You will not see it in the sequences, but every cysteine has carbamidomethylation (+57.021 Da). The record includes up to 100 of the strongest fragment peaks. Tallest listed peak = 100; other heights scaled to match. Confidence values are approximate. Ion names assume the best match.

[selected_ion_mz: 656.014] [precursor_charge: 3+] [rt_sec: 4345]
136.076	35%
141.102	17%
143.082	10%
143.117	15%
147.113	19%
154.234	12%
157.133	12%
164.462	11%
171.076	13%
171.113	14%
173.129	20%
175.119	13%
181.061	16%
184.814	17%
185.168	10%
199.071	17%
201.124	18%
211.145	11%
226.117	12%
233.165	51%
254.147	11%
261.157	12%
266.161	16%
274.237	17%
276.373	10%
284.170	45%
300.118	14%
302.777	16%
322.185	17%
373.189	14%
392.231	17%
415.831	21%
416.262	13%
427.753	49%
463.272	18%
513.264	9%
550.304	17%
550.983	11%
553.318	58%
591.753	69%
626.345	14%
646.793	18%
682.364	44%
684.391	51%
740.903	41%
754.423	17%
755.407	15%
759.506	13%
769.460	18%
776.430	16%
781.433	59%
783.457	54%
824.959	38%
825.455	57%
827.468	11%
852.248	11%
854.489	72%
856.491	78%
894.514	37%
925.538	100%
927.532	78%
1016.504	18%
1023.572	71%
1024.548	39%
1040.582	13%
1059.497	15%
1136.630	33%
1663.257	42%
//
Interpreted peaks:
175.119: y1 +R
416.262: y4 +GIA
553.318: y5 +H
682.364: y6 +E
781.433: y7 +V
894.514: y8 +L
1023.572: y9 +E
1136.630: y10 +I
740.903: y14^2
776.430: y15^2 +A
824.959: y16^2 +P
550.304: y16^3
199.071: b2-H2O
300.118: b3-H2O
226.117: int. PAG
513.264: int. PAGSSL
825.455: y16^2 iso1
Top hit: ESTPAGSSLIELVEHGIAR (confident)
Molecular formula: C84H140N24O30
Monoisotopic mass: 1965.0167 Da
Matched intensity: 29%
Bonds covered: 11 of 18
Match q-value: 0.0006
Protein match: Small ribosomal subunit protein mS29 (mRpS29, Q9W253)
Residues: 210-228
Neutral mass: 1965.020 Da
Residues whose order the peaks leave open: E1-T3, G6-L9, G16-A18
Probable second peptide in the scan: KVDVEIVAALASLGTTIHK, 3+, precursor 655.72. Ions: y1 147.113, y2 284.170, b6 684.391, y7 769.460, b7 783.457, y8 856.491, b9 925.538, y9 927.532

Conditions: Biological source: Drosophila melanogaster. Proteins were proteolysed with trypsin. Acquired on Q Exactive HF with HCD.